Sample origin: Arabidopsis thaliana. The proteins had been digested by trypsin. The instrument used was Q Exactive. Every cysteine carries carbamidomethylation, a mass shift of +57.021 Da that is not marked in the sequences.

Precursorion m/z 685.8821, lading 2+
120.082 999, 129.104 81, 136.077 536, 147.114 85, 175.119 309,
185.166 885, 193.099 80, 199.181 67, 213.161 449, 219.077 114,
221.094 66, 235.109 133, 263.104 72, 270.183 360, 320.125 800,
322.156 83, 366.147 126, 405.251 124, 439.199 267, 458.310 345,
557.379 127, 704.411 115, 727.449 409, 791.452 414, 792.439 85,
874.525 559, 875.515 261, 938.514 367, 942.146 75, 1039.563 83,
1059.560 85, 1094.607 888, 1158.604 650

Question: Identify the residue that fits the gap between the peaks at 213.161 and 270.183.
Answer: The match is glycine (G): gap 57.022, residue mass 57.021.

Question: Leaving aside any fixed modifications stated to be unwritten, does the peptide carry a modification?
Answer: Yes, it has oxidation on M7.

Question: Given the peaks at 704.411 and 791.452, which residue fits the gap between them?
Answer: The separation is 87.041, consistent with serine (S) at residue mass 87.032.

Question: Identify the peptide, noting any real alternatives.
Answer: VLGYFSM[+15.9949]VGLLR
Certainty: secure, 99%

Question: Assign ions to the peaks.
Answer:
- imm(F), 120.082
- imm(Y), 136.077
- y1, 175.119
- a2, 185.166
- int GY-CO, 193.099
- b2, 213.161
- int GY, 221.094
- int FS, 235.109
- b3, 270.183
- y4, 458.310
- y5, 557.379
- y6, 704.411
- y7-CH4SO, 727.449
- y7, 791.452
- y8, 938.514
- y10-CH4SO, 1094.607
- y10, 1158.604

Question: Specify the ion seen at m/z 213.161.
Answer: That's b2 at m/z 213.161, in other words the first 2 residues (VL), charge 1+.

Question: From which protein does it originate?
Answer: Eukaryotic translation initiation factor 3 subunit L (Q8H152), residues 221 to 232 (not unique: other genes encoding it, 7).

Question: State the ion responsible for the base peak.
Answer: m/z 120.082, ion imm(F), the immonium ion of phenylalanine.

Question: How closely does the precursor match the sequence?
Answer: Expected m/z 685.8787; deviation +5.0 ppm.